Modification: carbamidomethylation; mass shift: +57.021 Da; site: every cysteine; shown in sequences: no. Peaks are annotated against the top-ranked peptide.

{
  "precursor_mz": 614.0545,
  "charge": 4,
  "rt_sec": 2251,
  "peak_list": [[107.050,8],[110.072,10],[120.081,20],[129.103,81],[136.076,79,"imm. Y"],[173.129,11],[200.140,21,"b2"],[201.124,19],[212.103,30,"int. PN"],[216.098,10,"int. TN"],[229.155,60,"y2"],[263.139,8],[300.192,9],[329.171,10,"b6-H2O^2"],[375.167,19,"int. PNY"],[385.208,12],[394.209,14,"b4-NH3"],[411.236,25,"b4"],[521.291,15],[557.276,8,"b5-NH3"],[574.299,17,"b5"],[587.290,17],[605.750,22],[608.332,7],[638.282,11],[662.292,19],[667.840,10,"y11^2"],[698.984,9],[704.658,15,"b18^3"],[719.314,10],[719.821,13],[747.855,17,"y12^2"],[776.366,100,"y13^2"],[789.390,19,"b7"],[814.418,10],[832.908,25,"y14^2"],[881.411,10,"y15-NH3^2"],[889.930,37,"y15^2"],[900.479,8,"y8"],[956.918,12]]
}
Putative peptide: KAPNYTNLGCYRDTGERDLPL (confidence 0.99)
PTMs: only the fixed ones | Calculated monoisotopic mass: 2452.1805 Da | Bond coverage: 11 of 20 | Precursor neutral mass: 2452.189 Da | Residues whose order the peaks leave open: K1-A2, P3-N4, Y11-D13, T14-D18, P20-L21

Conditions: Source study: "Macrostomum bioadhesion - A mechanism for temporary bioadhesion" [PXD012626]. The origin of the sample is Macrostomum lignano. Sample details: strain: DV1; material: tail tissue; extract: deglycosylated. The digesting enzyme was Lys-N. Spectra from Q Exactive, fragmentation method HCD.